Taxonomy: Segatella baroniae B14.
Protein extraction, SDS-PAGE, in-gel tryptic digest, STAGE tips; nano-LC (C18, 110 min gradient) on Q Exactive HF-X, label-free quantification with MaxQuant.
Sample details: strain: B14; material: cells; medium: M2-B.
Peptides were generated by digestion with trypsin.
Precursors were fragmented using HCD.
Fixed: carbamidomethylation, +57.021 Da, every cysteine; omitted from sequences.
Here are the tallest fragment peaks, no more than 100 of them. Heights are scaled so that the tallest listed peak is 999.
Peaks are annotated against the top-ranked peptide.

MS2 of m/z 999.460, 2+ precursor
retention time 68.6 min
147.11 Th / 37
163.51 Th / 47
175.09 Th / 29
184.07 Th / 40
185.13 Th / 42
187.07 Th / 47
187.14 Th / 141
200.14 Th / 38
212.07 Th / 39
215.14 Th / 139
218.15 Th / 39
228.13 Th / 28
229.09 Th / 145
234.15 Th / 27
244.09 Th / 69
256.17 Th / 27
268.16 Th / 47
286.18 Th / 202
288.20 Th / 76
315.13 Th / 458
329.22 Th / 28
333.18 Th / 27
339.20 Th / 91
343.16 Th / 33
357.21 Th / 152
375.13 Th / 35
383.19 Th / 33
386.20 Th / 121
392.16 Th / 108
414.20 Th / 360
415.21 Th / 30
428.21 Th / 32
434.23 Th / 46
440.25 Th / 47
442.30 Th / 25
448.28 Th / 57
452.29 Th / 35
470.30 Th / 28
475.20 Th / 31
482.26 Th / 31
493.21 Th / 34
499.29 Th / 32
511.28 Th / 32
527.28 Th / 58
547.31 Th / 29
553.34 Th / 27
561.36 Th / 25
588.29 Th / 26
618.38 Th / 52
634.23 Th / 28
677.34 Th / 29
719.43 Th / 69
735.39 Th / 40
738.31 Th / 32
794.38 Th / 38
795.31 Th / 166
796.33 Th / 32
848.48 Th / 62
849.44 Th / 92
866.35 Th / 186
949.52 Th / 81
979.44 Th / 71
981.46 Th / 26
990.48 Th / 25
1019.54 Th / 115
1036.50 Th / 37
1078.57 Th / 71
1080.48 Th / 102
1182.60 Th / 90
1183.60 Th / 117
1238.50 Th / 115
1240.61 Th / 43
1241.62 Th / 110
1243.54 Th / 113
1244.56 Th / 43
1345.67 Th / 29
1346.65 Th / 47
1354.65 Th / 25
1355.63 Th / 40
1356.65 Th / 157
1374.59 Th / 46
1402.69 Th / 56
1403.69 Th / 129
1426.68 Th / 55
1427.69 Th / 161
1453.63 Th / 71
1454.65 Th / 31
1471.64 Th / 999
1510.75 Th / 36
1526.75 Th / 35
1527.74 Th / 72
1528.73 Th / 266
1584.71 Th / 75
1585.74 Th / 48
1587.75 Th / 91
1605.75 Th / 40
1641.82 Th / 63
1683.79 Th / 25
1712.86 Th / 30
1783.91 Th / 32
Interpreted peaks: 147.11 y1+, 187.07 b2+, 234.15 y2+, 268.16 internal TIA-H2O, 286.18 internal TIA, 315.13 b3+, 343.16 internal DQV, 386.20 a4+, 414.20 b4+, 493.21 internal PMYT, 499.29 a5+, 527.28 b5+, 795.31 y7+, 866.35 y8+, 979.44 y9+, 1080.48 y10+, 1243.54 y11+, 1374.59 y12+, 1453.63 y13-H2O+, 1471.64 y13+, 1584.71 y14+, 1683.79 y15+
Proposed peptide: ADQVIPMYTIAGN[Ammonia-loss]EYDSK - 0.70